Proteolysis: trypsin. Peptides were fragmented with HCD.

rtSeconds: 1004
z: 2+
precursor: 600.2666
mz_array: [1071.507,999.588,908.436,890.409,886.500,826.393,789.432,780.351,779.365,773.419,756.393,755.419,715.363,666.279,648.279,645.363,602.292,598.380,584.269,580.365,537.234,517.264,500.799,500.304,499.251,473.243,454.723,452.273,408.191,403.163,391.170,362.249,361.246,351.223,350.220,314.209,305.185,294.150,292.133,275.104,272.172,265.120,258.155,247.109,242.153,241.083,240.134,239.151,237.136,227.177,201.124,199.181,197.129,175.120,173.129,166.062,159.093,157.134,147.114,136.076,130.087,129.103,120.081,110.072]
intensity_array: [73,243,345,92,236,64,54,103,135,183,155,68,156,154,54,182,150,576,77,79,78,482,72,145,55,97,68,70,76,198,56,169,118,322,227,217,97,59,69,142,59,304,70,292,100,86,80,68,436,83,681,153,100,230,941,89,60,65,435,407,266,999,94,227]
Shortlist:
* EYQIEENM[Oxidation]K (prob. 0.99)
Formula: C50H78N12O20S | Mass error: +0.9 ppm | Share of listed intensity explained: 28% | Cleavages seen: 6 of 8 | Order taken from the database: E1-Q3
Fragment matches: 147.114: y1+, 294.150: y2+, 408.191: y3+, 537.234: y4+, 666.279: y5+, 779.365: y6+, 129.103: y1-H2O+, 130.087: y1-NH3+, 391.170: y3-NH3+, 715.363: y6-CH4SO+, 275.104: b2-H2O+, 403.163: b3-H2O+, 265.120: a2+, 136.076: imm Y